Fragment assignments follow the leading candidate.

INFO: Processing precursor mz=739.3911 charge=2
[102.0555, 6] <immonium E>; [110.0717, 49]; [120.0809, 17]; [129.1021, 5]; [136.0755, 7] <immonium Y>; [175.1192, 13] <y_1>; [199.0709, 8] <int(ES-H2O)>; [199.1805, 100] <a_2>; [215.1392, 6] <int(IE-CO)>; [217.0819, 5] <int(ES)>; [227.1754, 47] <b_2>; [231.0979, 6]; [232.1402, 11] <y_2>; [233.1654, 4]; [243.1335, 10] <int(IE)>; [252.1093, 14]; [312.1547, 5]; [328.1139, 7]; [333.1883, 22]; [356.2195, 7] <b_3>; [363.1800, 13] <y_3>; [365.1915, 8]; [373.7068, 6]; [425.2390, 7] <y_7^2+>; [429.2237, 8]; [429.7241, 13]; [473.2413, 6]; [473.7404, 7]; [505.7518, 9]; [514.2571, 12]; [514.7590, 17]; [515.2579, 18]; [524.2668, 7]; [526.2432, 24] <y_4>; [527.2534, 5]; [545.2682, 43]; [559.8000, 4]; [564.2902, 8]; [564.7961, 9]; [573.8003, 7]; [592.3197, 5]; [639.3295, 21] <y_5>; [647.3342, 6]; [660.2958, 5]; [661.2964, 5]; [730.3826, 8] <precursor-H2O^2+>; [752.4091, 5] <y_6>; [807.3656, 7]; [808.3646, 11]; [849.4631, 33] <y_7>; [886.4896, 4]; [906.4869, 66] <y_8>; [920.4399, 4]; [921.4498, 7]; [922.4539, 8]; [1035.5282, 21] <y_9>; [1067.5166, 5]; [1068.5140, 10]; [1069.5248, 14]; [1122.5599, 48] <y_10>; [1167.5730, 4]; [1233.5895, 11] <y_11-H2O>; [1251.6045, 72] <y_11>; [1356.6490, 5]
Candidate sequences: {"LIESEGPILYMGR": 0.99}
Error: +2.0 ppm; Matched intensity: 57%; Backbone bonds with an ion: 11 of 12; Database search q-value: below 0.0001; Source protein: ABC transporter related protein (Pden_1804, A1B307); Order not shown by the fragments: none

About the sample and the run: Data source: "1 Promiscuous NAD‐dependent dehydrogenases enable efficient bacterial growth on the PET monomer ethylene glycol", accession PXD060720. Organism of origin: Paracoccus denitrificans SD1. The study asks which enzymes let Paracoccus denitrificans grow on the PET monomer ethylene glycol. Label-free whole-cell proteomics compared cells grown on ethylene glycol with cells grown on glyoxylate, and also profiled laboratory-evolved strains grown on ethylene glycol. The sample: material: cells. Digestion enzyme: trypsin. How were the spectra acquired? On Orbitrap Exploris 480, using HCD.